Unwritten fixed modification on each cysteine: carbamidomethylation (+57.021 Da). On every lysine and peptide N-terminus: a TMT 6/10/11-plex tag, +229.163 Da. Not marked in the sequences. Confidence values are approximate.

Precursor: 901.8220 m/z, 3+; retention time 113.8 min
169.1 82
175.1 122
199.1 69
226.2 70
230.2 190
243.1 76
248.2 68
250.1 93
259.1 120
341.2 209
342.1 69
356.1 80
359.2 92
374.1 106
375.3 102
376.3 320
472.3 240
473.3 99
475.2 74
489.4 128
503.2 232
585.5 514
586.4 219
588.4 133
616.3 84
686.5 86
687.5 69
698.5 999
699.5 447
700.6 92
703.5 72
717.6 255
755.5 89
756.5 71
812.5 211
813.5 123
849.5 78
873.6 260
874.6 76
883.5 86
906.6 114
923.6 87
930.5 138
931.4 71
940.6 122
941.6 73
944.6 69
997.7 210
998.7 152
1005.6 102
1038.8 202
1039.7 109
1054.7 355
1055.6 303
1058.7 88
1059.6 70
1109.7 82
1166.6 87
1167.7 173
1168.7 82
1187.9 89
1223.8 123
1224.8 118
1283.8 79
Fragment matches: {"175.1": "y1 +R", "375.3": "y3 +AE", "755.5": "y7", "812.5": "y8 +G", "883.5": "y9 +A", "940.6": "y10 +G", "997.7": "y11 +G", "1054.7": "y12 +G", "1167.7": "y13 +L", "359.2": "b1 +E", "472.3": "b2 +L", "585.5": "b3 +L", "923.6": "b6 +LPQ", "1038.8": "b7 +D", "1109.7": "b8 +A", "1223.8": "b10 +GG", "906.6": "b6-17", "873.6": "b16-18(2+)", "698.5": "y6 or b4", "473.3": "b2 isotope", "586.4": "b3 isotope", "813.5": "y8 isotope", "941.6": "y10 isotope", "998.7": "y11 isotope", "1039.7": "b7 isotope", "1168.7": "y13 isotope", "1224.8": "b10 isotope"}
Candidate: ELLLPQDAGGPTS(+27.99)LGGGAGGPLLAER (confidence 0.60); ELLLPQDAGGPT(+27.99)SLGGGAGGPLLAER (confidence 0.30)
The doubt is over which residue is modified.
Measured neutral mass: 2702.444 Da

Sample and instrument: The specimen is from Homo sapiens. The sample was digested using trypsin. Instrument: Orbitrap Fusion, HCD. MS2 resolution: low (0.5 m/z tolerance).